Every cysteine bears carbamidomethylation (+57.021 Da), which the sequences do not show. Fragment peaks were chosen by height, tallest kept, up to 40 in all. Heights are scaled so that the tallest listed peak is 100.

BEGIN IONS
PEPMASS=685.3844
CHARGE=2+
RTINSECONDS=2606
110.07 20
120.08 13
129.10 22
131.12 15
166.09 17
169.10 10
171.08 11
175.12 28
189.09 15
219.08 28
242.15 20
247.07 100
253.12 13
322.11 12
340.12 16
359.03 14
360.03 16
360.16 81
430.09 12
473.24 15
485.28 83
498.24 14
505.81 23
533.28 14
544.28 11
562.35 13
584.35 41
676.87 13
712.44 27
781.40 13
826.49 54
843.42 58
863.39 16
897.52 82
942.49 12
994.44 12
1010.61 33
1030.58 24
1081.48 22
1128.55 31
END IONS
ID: DMLLANKVPAAAR [firm, 99%]
Mods: none
Chemical formula: C59H104N18O17S
Monoisotopic mass: 1368.7548 Da
Precursor error: -0.4 ppm
Matched intensity: 60%
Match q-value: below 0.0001
Precursor neutral mass: 1368.754 Da
Marked peaks: y1 (175.12) | y5 (485.28) | y6 (584.35) | y7 (712.44) | y8 (826.49) | y9 (897.52) | y10 (1010.61) | y10²⁺ (505.81) | y11²⁺ (562.35) | b2 (247.07) | b3 (360.16) | b4 (473.24) | b5 (544.28) | a2 (219.08) | precursor-NH3²⁺ (676.87) | internal-PA (169.10)

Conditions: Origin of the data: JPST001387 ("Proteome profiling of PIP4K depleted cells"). Organism(s): Homo sapiens. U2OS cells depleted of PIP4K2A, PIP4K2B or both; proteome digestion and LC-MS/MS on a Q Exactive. Peptides were generated by digestion with trypsin. The data come from Q Exactive.